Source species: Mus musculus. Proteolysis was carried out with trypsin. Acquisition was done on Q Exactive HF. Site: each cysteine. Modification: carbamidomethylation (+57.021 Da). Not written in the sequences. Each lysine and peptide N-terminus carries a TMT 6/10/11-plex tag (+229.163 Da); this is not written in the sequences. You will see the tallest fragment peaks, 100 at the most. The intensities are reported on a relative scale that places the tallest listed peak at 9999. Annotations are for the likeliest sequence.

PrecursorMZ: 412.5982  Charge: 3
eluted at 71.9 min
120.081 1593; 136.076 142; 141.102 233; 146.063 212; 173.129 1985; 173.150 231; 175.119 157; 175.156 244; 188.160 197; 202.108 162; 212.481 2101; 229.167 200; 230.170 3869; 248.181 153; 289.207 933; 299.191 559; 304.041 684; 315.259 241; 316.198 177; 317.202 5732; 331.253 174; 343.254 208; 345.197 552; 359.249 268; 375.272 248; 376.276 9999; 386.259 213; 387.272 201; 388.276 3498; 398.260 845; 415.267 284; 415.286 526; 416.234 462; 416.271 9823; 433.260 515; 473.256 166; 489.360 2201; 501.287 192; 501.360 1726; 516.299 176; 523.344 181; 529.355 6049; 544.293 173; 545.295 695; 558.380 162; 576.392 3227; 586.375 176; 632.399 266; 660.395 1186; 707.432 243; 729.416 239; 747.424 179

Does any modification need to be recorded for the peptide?
None to report.

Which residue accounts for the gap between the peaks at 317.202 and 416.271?
The peaks are 99.069 apart, matching valine (V) with residue mass 99.068.

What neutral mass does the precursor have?
The expression (m/z − 1.00728) × 3 evaluates to 1234.773 Da.

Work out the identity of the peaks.
230.170 [cleaved tag], 289.207 [a1], 317.202 [b1], 359.249 [y1-NH3], 376.276 [y1], 388.276 [a2], 398.260 [b2-H2O], 416.271 [b2], 489.360 [y2], 501.360 [a3], 529.355 [b3], 558.380 [y3-H2O], 576.392 [y3], 632.399 [a4], 660.395 [b4], 707.432 [y4], 729.416 [b5-H2O], 747.424 [b5]

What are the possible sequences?
SVLMSLK, probability 0.99

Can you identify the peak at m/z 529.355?
That peak, m/z 529.355, is b3: the first 3 residues (SVL), charge 1+.

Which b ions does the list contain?
b1, b2, b3, b4 and b5.

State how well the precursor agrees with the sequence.
The calculated m/z comes out at 412.5981, for an error of +0.2 ppm.